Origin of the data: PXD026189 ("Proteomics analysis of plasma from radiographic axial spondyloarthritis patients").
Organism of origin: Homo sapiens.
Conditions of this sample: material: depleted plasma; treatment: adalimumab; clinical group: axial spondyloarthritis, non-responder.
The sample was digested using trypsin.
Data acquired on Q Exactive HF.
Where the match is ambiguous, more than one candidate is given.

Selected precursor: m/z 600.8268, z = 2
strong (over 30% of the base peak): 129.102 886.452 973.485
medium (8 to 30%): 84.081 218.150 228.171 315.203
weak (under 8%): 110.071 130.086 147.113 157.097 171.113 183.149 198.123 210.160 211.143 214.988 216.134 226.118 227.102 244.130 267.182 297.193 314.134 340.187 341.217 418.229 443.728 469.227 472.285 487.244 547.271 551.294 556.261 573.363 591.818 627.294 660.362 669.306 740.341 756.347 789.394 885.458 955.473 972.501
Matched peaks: y(1) at 147.113, y(2) at 218.150, y(4) at 418.229, y(5) at 547.271, y(6) at 660.362, y(7) at 789.394, y(8) at 886.452, y(8)++ at 443.728, y(9) at 973.485, y(9)++ at 487.244, y(10)++ at 551.294, b(2) at 228.171, b(3) at 315.203, y(1)-H2O at 129.102, y(1)-NH3 at 130.086, y(9)-H2O at 955.473, b(2)-H2O at 210.160, b(2)-NH3 at 211.143, b(3)-H2O at 297.193, p-H2O++ at 591.818, int. KS-H2O at 198.123, int. KS at 216.134, int. PE at 227.102, int. SPE at 314.134, int. PEL at 340.187, int. PELQ(+0.98) at 469.227, int. PELQ(+0.98)AE at 669.306, Imm-K-NH3 at 84.081
Peptide candidates:
1) VKSPELQ(+0.98)AEAK | 99%
Modifications: deamidation on Q7
Theoretical neutral mass: 1199.6398 Da
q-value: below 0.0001
Neutral mass: 1199.639 Da
Residues whose order the peaks leave open: A8-E9